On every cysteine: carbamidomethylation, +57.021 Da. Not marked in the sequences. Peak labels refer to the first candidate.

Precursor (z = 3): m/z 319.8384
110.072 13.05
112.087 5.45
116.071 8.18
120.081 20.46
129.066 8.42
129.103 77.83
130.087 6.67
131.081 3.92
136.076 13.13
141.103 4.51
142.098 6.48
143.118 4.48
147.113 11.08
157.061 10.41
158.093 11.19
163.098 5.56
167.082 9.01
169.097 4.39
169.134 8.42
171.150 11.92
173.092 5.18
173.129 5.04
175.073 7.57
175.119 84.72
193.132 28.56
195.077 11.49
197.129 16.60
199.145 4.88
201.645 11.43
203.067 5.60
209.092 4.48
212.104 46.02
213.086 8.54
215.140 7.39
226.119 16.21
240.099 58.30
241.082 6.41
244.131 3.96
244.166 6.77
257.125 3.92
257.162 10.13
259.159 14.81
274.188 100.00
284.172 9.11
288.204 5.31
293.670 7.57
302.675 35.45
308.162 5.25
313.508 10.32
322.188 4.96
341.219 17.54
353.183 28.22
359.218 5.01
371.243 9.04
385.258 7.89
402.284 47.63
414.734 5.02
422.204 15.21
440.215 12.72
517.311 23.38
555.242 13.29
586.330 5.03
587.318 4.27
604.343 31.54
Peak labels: 112.09 is immonium R-NH3, 158.09 is y1-NH3, 175.07 is int. SD-CO, 175.12 is y1, 193.13 is y3-NH3++, 201.65 is y3++, 203.07 is int. SD, 213.09 is a2, 241.08 is b2, 244.13 is int. DK, 257.16 is y2-NH3, 259.16 is y4++, 274.19 is y2, 293.67 is y5-H2O++, 302.68 is y5++, 359.22 is y6++, 385.26 is y3-NH3, 402.28 is y3, 414.73 is y7-H2O++, 517.31 is y4, 586.33 is y5-H2O, 587.32 is y5-NH3, 604.34 is y5
Matches:
  [Gln->pyro-Glu]-QELSDKVR: 99%
Formula: C40H68N12O15 | Calculated monoisotopic mass: 956.4927 Da | Precursor mass error: +0.7 ppm | Protein: Laminin subunit alpha-3 (LAMA3, Q16787) | Protein positions: 2120-2127 | Species: Homo sapiens

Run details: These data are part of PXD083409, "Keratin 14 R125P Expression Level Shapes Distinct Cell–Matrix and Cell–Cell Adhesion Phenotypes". Taxon: Homo sapiens. Peptides were generated by digestion with trypsin. MS instrument: Q Exactive HF.